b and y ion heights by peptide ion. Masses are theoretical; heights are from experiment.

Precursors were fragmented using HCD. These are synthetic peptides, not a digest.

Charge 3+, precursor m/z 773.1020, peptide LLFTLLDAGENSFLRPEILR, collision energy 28
175.12 (rel. int. 2) y(1)
227.18 (rel. int. 17) b(2)
374.24 (rel. int. 8) b(3)
401.29 (rel. int. 1) y(3)
475.29 (rel. int. 13) b(4)
522.32 (rel. int. 2) y(8)++
588.38 (rel. int. 9) b(5)
622.86 (rel. int. 3) y(10)++
627.38 (rel. int. 2) y(5)
687.38 (rel. int. 4) y(11)++
701.46 (rel. int. 3) b(6)
715.89 (rel. int. 25) y(12)++
751.41 (rel. int. 32) y(13)++
808.92 (rel. int. 66) y(14)++
816.49 (rel. int. 2) b(7)
865.47 (rel. int. 100) y(15)++
922.01 (rel. int. 47) y(16)++
972.53 (rel. int. 60) y(17)++
1046.07 (rel. int. 27) y(18)++

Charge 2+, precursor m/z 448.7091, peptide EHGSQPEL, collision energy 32
132.10 (rel. int. 25) y(1)
261.14 (rel. int. 3) y(2)
267.11 (rel. int. 27) b(2)
270.11 (rel. int. 3) b(5)++
318.64 (rel. int. 5) b(6)++
324.13 (rel. int. 9) b(3)
358.20 (rel. int. 17) y(3)
383.16 (rel. int. 1) b(7)++
411.16 (rel. int. 12) b(4)
539.22 (rel. int. 100) b(5)
636.27 (rel. int. 4) b(6)
765.32 (rel. int. 9) b(7)

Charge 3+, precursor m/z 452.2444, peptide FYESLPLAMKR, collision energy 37
175.12 (rel. int. 24) y(1)
217.63 (rel. int. 1) y(3)++
253.15 (rel. int. 1) y(4)++
303.21 (rel. int. 5) y(2)
309.69 (rel. int. 3) y(5)++
311.14 (rel. int. 7) b(2)
358.22 (rel. int. 30) y(6)++
414.76 (rel. int. 2) y(7)++
434.25 (rel. int. 13) y(3)
440.18 (rel. int. 2) b(3)
505.29 (rel. int. 51) y(4)
527.21 (rel. int. 1) b(4)
618.38 (rel. int. 33) y(5)
640.30 (rel. int. 1) b(5)
715.43 (rel. int. 100) y(6)
828.51 (rel. int. 5) y(7)
915.54 (rel. int. 13) y(8)
1044.59 (rel. int. 3) y(9)

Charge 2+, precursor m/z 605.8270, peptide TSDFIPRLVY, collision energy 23
182.08 (rel. int. 42) y(1)
189.09 (rel. int. 10) b(2)
281.15 (rel. int. 4) y(2)
304.11 (rel. int. 19) b(3)
451.18 (rel. int. 15) b(4)
465.76 (rel. int. 5) b(8)++
515.29 (rel. int. 27) b(9)++
564.27 (rel. int. 28) b(5)
647.39 (rel. int. 100) y(5)
760.47 (rel. int. 17) y(6)
817.42 (rel. int. 3) b(7)
907.54 (rel. int. 24) y(7)
930.50 (rel. int. 6) b(8)
1022.57 (rel. int. 21) y(8)
1029.57 (rel. int. 18) b(9)

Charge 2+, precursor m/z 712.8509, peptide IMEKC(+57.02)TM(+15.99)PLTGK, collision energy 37
147.11 (rel. int. 25) y(1)
204.13 (rel. int. 64) y(2)
245.13 (rel. int. 42) b(2)
305.18 (rel. int. 74) y(3)
374.17 (rel. int. 6) b(3)
418.27 (rel. int. 8) y(4)
455.70 (rel. int. 5) b(7)++
515.32 (rel. int. 100) y(5)
526.27 (rel. int. 15) y(9)++
590.79 (rel. int. 4) y(10)++
656.31 (rel. int. 10) y(11)++
910.38 (rel. int. 13) b(7)
923.43 (rel. int. 23) y(8)
1051.53 (rel. int. 10) y(9)
1180.57 (rel. int. 8) y(10)

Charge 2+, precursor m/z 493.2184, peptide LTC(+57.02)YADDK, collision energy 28
147.11 (rel. int. 13) y(1)
215.14 (rel. int. 44) b(2)
262.14 (rel. int. 26) y(2)
377.17 (rel. int. 8) y(3)
386.15 (rel. int. 21) y(6)++
436.68 (rel. int. 20) y(7)++
448.20 (rel. int. 14) y(4)
611.27 (rel. int. 25) y(5)
771.30 (rel. int. 100) y(6)
872.35 (rel. int. 49) y(7)

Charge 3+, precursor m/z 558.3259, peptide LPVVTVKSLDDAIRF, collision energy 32
166.09 (rel. int. 2) y(1)
211.14 (rel. int. 31) b(2)
253.66 (rel. int. 1) y(4)++
310.21 (rel. int. 11) b(3)
322.19 (rel. int. 6) y(2)
368.68 (rel. int. 1) y(6)++
369.25 (rel. int. 1) b(7)++
409.28 (rel. int. 3) b(4)
412.77 (rel. int. 3) b(8)++
425.23 (rel. int. 1) y(7)++
435.27 (rel. int. 5) y(3)
468.74 (rel. int. 1) y(8)++
469.31 (rel. int. 1) b(9)++
506.31 (rel. int. 21) y(4)
510.33 (rel. int. 2) b(5)
526.82 (rel. int. 1) b(10)++
532.79 (rel. int. 31) y(9)++
582.32 (rel. int. 15) y(10)++
621.34 (rel. int. 22) y(5)
632.85 (rel. int. 44) y(11)++
682.38 (rel. int. 100) y(12)++
731.92 (rel. int. 50) y(13)++
736.36 (rel. int. 25) y(6)
780.44 (rel. int. 26) y(14)++
824.52 (rel. int. 1) b(8)
849.45 (rel. int. 10) y(7)
936.48 (rel. int. 38) y(8)
1064.57 (rel. int. 17) y(9)
1163.64 (rel. int. 5) y(10)
1264.69 (rel. int. 6) y(11)
1363.76 (rel. int. 1) y(12)

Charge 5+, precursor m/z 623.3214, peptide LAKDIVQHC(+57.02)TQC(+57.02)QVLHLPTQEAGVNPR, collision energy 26
175.12 (rel. int. 4) y(1)
185.13 (rel. int. 3) b(2)
193.61 (rel. int. 1) y(3)++
243.15 (rel. int. 3) y(4)++
271.66 (rel. int. 2) y(5)++
272.17 (rel. int. 12) y(2)
307.17 (rel. int. 7) y(6)++
313.22 (rel. int. 1) b(3)
320.71 (rel. int. 1) b(6)++
371.70 (rel. int. 1) y(7)++
386.21 (rel. int. 33) y(3)
428.25 (rel. int. 2) b(4)
432.22 (rel. int. 2) b(11)+++
435.73 (rel. int. 1) y(8)++
453.26 (rel. int. 1) b(8)++
485.28 (rel. int. 14) y(4)
485.57 (rel. int. 2) b(12)+++
528.25 (rel. int. 2) b(13)+++
533.28 (rel. int. 3) b(9)++
541.33 (rel. int. 2) b(5)
542.30 (rel. int. 100) y(5)
583.80 (rel. int. 2) b(10)++
613.34 (rel. int. 43) y(6)
640.40 (rel. int. 1) b(6)
644.66 (rel. int. 11) b(16)+++
647.83 (rel. int. 9) b(11)++
682.35 (rel. int. 19) b(17)+++
683.35 (rel. int. 5) y(18)+++
714.70 (rel. int. 3) b(18)+++
727.85 (rel. int. 3) b(12)++
742.38 (rel. int. 46) y(7)
748.39 (rel. int. 29) b(19)+++
791.07 (rel. int. 15) b(20)+++
791.88 (rel. int. 4) b(13)++
834.09 (rel. int. 20) b(21)+++
841.41 (rel. int. 3) b(14)++
857.77 (rel. int. 1) b(22)+++
876.77 (rel. int. 3) b(23)+++
897.95 (rel. int. 2) b(15)++
966.48 (rel. int. 4) b(16)++
1023.02 (rel. int. 8) b(17)++
1024.52 (rel. int. 2) y(18)++
1122.07 (rel. int. 2) b(19)++
1186.10 (rel. int. 1) b(20)++

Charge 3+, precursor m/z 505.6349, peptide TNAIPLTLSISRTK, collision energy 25
147.11 (rel. int. 3) y(1)
216.10 (rel. int. 14) b(2)
287.14 (rel. int. 13) b(3)
346.21 (rel. int. 2) y(6)++
400.22 (rel. int. 3) b(4)
404.26 (rel. int. 2) y(3)
453.27 (rel. int. 2) y(8)++
491.29 (rel. int. 3) y(4)
558.34 (rel. int. 100) y(10)++
604.38 (rel. int. 1) y(5)
614.88 (rel. int. 16) y(11)++
650.40 (rel. int. 36) y(12)++
691.41 (rel. int. 7) y(6)
707.42 (rel. int. 8) y(13)++
711.40 (rel. int. 2) b(7)
804.49 (rel. int. 2) y(7)
905.54 (rel. int. 3) y(8)
1115.68 (rel. int. 3) y(10)

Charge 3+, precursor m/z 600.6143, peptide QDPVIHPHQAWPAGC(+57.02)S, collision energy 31
106.05 (rel. int. 47) y(1)
244.09 (rel. int. 58) b(2)
266.08 (rel. int. 90) y(2)
323.10 (rel. int. 28) y(3)
394.14 (rel. int. 6) y(4)
440.21 (rel. int. 5) b(4)
491.19 (rel. int. 100) y(5)
526.77 (rel. int. 13) b(9)++
562.29 (rel. int. 71) b(10)++
655.33 (rel. int. 90) b(11)++
677.27 (rel. int. 9) y(6)
690.36 (rel. int. 23) b(6)
703.85 (rel. int. 20) b(12)++
739.37 (rel. int. 23) b(13)++
767.88 (rel. int. 20) b(14)++
778.88 (rel. int. 12) y(14)++
924.47 (rel. int. 5) b(8)
1123.56 (rel. int. 16) b(10)
1309.64 (rel. int. 17) b(11)

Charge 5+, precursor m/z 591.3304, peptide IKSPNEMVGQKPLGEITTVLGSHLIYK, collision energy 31
147.11 (rel. int. 20) y(1)
242.19 (rel. int. 20) b(2)
254.15 (rel. int. 2) y(6)+++
270.66 (rel. int. 7) b(5)++
310.18 (rel. int. 35) y(2)
329.22 (rel. int. 9) b(3)
335.18 (rel. int. 21) b(6)++
337.21 (rel. int. 3) y(5)++
380.72 (rel. int. 5) y(6)++
400.70 (rel. int. 18) b(7)++
409.23 (rel. int. 22) y(7)++
411.24 (rel. int. 7) y(11)+++
423.26 (rel. int. 11) y(3)
448.93 (rel. int. 2) y(12)+++
450.24 (rel. int. 6) b(8)++
465.77 (rel. int. 54) y(8)++
515.31 (rel. int. 30) y(9)++
536.34 (rel. int. 8) y(4)
536.95 (rel. int. 3) b(15)+++
540.31 (rel. int. 10) b(5)
565.83 (rel. int. 30) y(10)++
581.00 (rel. int. 3) y(16)+++
616.36 (rel. int. 46) y(11)++
623.70 (rel. int. 7) y(17)+++
669.36 (rel. int. 48) b(6)
672.90 (rel. int. 6) y(12)++
673.40 (rel. int. 16) y(5)
685.39 (rel. int. 44) y(19)+++
711.89 (rel. int. 3) b(13)++
718.42 (rel. int. 34) y(20)+++
740.40 (rel. int. 6) b(14)++
760.44 (rel. int. 17) y(6)
762.10 (rel. int. 6) y(21)+++
765.93 (rel. int. 5) y(14)++
800.40 (rel. int. 33) b(7)
804.92 (rel. int. 38) b(15)++
805.11 (rel. int. 3) y(22)+++
806.43 (rel. int. 7) b(23)+++
817.46 (rel. int. 100) y(7)
822.47 (rel. int. 4) y(15)++
844.13 (rel. int. 3) b(24)+++
861.47 (rel. int. 9) b(16)++
871.00 (rel. int. 37) y(16)++
899.47 (rel. int. 7) b(8)
930.54 (rel. int. 63) y(8)
935.05 (rel. int. 7) y(17)++
1029.61 (rel. int. 16) y(9)
1084.55 (rel. int. 3) b(10)
1130.66 (rel. int. 11) y(10)
1231.70 (rel. int. 10) y(11)